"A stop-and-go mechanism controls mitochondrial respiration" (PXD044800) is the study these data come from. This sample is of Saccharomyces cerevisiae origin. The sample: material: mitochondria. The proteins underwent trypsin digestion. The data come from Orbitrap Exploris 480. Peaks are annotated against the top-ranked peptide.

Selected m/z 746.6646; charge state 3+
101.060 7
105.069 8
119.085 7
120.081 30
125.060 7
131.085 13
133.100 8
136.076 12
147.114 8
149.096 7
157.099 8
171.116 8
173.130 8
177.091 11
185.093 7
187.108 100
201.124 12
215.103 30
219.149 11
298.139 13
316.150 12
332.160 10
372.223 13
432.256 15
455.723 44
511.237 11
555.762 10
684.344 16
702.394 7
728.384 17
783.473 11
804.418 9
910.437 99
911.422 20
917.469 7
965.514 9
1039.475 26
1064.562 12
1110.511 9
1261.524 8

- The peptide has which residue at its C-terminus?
  Residue: lysine (K).

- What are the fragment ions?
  {"immonium F": 120.081, "y1+": 147.114, "VT-CO internal": 173.130, "a2+": 187.108, "VT internal": 201.124, "b2+": 215.103, "b3-H2O+": 298.139, "b3+": 316.150, "y3+": 432.256, "y7++": 455.723, "y8-H2O++": 511.237, "y9++": 555.762, "y5+": 684.344, "y7+": 910.437, "y8+": 1039.475, "y9+": 1110.511, "y10+": 1261.524}

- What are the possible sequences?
  DVTTFLNWC[Trioxidation]AEPEHDERK - fairly high

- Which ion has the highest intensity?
  You are looking at a2+ at m/z 187.108, which corresponds to the first 2 residues (DV), charge 1+, minus CO.

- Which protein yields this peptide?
  Cytochrome c1, heme protein, mitochondrial (CYT1, P07143), residues 250 to 267.